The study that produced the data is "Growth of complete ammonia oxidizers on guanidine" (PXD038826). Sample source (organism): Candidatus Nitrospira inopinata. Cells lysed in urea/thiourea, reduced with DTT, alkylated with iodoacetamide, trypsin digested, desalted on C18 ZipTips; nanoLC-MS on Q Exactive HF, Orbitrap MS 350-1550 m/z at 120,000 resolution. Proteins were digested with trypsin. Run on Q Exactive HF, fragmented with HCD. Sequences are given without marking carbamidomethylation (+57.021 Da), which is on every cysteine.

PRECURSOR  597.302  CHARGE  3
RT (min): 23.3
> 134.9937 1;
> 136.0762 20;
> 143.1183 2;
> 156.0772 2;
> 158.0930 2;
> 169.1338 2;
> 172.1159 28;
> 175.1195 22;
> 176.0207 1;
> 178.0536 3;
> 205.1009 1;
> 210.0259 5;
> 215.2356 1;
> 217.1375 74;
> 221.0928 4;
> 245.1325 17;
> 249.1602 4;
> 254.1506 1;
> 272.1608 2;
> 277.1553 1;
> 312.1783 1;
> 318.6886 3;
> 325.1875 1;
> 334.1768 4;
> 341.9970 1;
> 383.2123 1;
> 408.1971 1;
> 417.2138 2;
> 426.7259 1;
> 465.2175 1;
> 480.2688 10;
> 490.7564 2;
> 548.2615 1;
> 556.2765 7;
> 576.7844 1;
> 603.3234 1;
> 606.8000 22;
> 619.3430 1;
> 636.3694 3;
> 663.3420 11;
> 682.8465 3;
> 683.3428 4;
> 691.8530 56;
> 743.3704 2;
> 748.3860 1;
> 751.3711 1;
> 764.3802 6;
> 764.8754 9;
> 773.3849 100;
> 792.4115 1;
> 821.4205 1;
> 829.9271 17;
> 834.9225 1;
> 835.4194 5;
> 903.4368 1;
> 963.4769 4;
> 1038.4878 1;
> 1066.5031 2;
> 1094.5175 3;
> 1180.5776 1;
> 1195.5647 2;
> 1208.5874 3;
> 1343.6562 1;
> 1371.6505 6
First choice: MLYGLTMQSERPAHR
Confidence: secure
Mods: none
Molecular formula: C76H124N24O22S2
Calculated mass: 1788.8763 Da
Explained intensity: 85%
Backbone bonds with an ion: 13 of 14
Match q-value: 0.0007
Measured neutral mass: 1788.884 Da
Residues the ladder does not order: S9-E10
Peak identities: 136.08 is Y immonium, 158.09 is y1-NH3, 175.12 is y1, 217.14 is a2, 221.09 is int. YG, 245.13 is b2, 249.16 is int. LY-CO, 254.15 is int. GLT-H2O, 272.16 is int. GLT, 277.16 is int. LY, 312.18 is y2, 318.69 is y5^2, 334.18 is int. LYG, 383.21 is y3, 408.20 is b3, 426.73 is y7^2, 465.22 is b4, 480.27 is y4, 490.76 is y8^2, 556.28 is y9^2, 606.80 is y10^2, 619.34 is y5-NH3, 636.37 is y5, 663.34 is y11^2, 682.85 is y12-H2O^2, 683.34 is y12-NH3^2, 691.85 is y12^2, 748.39 is y6-NH3, 764.38 is y13-H2O^2, 764.88 is y13-NH3^2, 773.38 is y13^2, 821.42 is y14-NH3^2, 829.93 is y14^2, 835.42 is y7-NH3, 963.48 is y8-NH3, 1094.52 is y9-NH3, 1195.56 is y10-NH3